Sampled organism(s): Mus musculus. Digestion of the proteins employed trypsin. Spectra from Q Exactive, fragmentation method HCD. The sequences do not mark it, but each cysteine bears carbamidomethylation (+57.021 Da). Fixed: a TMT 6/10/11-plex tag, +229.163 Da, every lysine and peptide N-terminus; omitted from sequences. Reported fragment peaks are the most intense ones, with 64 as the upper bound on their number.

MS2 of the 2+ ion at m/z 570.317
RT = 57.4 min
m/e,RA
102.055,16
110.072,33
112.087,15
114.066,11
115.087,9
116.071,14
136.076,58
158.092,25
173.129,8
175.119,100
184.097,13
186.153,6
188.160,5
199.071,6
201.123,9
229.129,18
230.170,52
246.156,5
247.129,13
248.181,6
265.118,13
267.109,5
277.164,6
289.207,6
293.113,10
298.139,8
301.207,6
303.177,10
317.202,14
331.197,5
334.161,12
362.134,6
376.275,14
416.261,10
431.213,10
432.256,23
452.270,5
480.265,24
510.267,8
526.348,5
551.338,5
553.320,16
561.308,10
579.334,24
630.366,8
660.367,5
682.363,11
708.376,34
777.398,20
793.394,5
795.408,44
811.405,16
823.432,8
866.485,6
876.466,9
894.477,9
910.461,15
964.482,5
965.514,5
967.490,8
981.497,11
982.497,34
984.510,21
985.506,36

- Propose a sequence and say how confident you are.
  SYVESVAR
Posterior probability: 99%
Other possibilities: n/a

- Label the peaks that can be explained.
  102.055: immonium E | 112.087: immonium R-NH3 | 136.076: immonium Y | 158.092: y1-NH3 | 175.119: y1 | 229.129: y2-NH3 | 230.170: tag ion | 246.156: y2 | 289.207: a1 | 317.202: b1 | 432.256: y4 | 452.270: a2 | 480.265: b2 | 551.338: a3 | 579.334: b3 | 660.367: y6 | 708.376: b4 | 777.398: b5-H2O | 795.408: b5 | 823.432: y7 | 866.485: a6 | 876.466: b6-H2O | 894.477: b6 | 965.514: b7

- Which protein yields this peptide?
  Tensin-1 (Tns1, E9Q0S6), residues 1179 to 1186.